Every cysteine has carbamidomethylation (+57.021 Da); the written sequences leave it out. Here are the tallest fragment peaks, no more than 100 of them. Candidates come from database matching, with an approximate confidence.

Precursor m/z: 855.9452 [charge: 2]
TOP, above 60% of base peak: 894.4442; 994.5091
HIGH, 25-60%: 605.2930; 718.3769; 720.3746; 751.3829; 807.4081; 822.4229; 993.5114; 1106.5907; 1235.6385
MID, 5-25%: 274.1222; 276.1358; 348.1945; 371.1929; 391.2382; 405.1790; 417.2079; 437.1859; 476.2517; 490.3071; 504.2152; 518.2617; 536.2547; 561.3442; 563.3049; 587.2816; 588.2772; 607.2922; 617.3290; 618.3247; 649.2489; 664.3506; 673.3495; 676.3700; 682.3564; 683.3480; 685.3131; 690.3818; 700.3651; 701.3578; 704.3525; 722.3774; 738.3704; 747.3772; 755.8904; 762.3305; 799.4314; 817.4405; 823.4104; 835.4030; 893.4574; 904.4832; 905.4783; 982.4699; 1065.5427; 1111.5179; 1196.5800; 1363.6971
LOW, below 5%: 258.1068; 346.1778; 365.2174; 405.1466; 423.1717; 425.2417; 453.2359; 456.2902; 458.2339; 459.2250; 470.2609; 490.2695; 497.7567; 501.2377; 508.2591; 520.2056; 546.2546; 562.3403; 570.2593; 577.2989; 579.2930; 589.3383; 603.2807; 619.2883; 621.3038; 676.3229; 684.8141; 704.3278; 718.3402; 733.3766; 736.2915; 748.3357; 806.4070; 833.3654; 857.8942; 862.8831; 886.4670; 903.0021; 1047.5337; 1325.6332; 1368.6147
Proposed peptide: SIFQELVSMDAVMLK
Posterior probability: 99%
PTMs: none; Elemental formula: C76H127N17O23S2; Mass error: +1.5 ppm; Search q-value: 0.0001; Observed mass: 1709.876 Da
Matched peaks: 258.1068 internal QE, 276.1358 internal FQ, 348.1945 b3, 371.1929 internal QEL, 391.2382 y3, 405.1466 internal SMDA, 405.1790 internal FQE, 459.2250 b4-NH3, 470.2609 internal QELV, 476.2517 b4, 490.3071 y4, 518.2617 internal IFQE, 561.3442 y5, 577.2989 a5, 587.2816 b5-H2O, 605.2930 b5, 618.3247 y11²⁺, 673.3495 y12-H2O²⁺, 676.3700 y6, 682.3564 y12²⁺, 690.3818 a6, 700.3651 b6-H2O, 701.3578 b6-NH3, 718.3769 b6, 747.3772 y13-NH3²⁺, 755.8904 y13²⁺, 799.4314 b7-H2O, 807.4081 y7, 817.4405 b7, 886.4670 b8-H2O, 894.4442 y8, 904.4832 b8, 905.4783 b8 13C, 993.5114 y9, 1106.5907 y10, 1235.6385 y11, 1363.6971 y12
Probably co-isolated: LCYVALDFEQEMATAASTSSLEK, 3+, precursor 855.40. Ions: 274.1222 b2, 437.1859 b3, 536.2547 b4, 563.3049 y5, 607.2922 b5, 664.3506 y6, 720.3746 b6, 751.3829 y7, 822.4229 y8, 835.4030 b7, 893.4574 y9, 982.4699 b8, 994.5091 y10, 1065.5427 y11, 1111.5179 b9, 1196.5800 y12, 1325.6332 y13, 1368.6147 b11

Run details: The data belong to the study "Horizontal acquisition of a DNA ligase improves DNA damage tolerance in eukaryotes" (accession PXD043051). The sample was taken from Adineta vaga. Sample details: material: whole animal soluble protein extract. Protein cleavage by trypsin. Measured on timsTOF Pro.